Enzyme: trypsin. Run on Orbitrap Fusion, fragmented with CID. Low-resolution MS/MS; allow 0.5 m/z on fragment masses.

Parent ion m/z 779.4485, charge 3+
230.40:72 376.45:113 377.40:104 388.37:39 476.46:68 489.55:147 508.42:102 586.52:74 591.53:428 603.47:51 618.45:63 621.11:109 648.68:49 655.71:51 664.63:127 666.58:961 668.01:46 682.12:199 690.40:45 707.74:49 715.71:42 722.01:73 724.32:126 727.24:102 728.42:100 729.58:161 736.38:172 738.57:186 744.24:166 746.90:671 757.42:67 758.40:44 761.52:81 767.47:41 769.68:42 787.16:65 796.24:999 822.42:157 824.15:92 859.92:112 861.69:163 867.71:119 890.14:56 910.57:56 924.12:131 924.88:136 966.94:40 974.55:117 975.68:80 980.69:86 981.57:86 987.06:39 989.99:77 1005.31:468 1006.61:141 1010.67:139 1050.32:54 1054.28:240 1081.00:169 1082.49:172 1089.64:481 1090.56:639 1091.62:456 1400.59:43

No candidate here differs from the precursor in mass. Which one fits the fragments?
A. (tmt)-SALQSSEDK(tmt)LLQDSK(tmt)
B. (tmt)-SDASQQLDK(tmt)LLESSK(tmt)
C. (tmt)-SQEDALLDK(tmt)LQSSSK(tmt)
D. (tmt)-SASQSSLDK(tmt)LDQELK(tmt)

(tmt)-SASQSSLDK(tmt)LDQELK(tmt), candidate D. Series b and y, matched ions: 5 for A, 3 for B, 6 for C and 22 for D.

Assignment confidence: very strong
Peak identities:
mz,ion
796.24,b11(2+)
666.58,y7(2+)
746.90,y4
682.12,b9(2+)
738.57,b10(2+)
861.69,y5
729.58,y4-NH3 or b10-H2O(2+)
489.55,y2
1010.67,y14(2+)
924.88,b13(2+)
724.32,y8(2+)
867.71,y11(2+)
974.55,y6
376.45,y1
859.92,b12(2+)
824.15,y10(2+)
975.68,y6+i
586.52,b4-NH3
787.16,b11-H2O(2+)
618.45,y3
603.47,b4
690.40,b5
388.37,b2